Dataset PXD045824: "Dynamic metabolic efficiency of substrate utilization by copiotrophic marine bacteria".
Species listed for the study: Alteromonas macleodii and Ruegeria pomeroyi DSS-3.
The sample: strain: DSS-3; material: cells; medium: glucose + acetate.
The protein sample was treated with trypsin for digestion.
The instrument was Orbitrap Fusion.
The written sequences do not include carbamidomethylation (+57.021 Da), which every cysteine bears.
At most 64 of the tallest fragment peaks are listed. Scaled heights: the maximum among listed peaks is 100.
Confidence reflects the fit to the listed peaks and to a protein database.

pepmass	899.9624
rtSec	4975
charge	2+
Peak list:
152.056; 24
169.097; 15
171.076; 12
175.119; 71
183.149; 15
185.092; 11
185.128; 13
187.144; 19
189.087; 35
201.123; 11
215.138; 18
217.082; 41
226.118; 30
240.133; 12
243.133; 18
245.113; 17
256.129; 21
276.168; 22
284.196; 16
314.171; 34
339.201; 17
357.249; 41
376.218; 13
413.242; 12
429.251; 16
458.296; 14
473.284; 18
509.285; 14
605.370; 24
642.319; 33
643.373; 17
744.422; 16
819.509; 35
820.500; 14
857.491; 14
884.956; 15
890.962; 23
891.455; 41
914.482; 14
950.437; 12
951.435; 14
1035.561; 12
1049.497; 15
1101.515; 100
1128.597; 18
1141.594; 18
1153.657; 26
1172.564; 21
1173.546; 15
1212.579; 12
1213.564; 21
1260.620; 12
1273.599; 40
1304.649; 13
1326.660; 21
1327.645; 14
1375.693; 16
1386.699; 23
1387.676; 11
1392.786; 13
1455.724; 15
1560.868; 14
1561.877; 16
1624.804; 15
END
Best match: SPAASGGIWDRVEAVQR
Chance of being right: 0.90
Other contenders: none found
Modified residues: none
Calculated mass: 1797.9122 Da
Precursor error: -1.1 ppm
Cleavages seen: 5 of 16
Organism: Ruegeria pomeroyi
Precursor neutral mass: 1797.910 Da
Marked peaks:
* 175.119 = y1
* 185.092 = b2
* 256.129 = b3
* 473.284 = y4
* 857.491 = y7
* 890.962 = precursor-18^2+
* 891.455 = precursor-17^2+
* 1455.724 = y13-17
* 1624.804 = b16